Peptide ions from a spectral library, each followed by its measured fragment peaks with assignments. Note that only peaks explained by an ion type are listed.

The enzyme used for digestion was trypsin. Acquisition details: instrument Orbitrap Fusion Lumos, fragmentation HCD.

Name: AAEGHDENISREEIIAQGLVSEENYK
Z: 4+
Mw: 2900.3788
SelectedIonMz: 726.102
masses: [129.103,136.076,143.118,147.113,157.134,171.113,185.129,185.165,186.088,187.108,200.103,213.160,257.125,310.177,424.221,434.708,553.264,574.785,579.281,640.975,682.307,719.816,751.329,769.339,776.358,823.896,824.393,832.900,850.399,859.414,868.411,932.447,952.448,960.959,981.491,1008.989,1017.502,1038.514,1149.553]
heights: [9,13,10,7,4,6,4,5,5,4,9,3,7,5,6,6,10,4,3,17,16,35,3,93,72,3,4,56,3,3,100,14,6,79,7,3,13,23,3]
ion: ["y(1)-H2O","immonium Y","internal GL-CO","y(1)","internal IA-CO","internal GL","internal IA","internal LV-CO","internal QG","internal VS","internal AQ","internal LV","internal AQG","y(2)","y(3)","y(7)^2","y(4)","y(10)-H2O^2","b(16)^3","b(18)^3","y(5)","b(13)^2","y(6)-H2O","y(6)","b(14)^2","b(15)-H2O^2","b(15)-NH3^2","b(15)^2","y(7)-H2O","b(16)-H2O^2","y(7)","b(17)^2","b(18)-NH3^2","b(18)^2","y(8)","b(19)-NH3^2","b(19)^2","y(9)","y(10)-NH3"]
Certainty: confident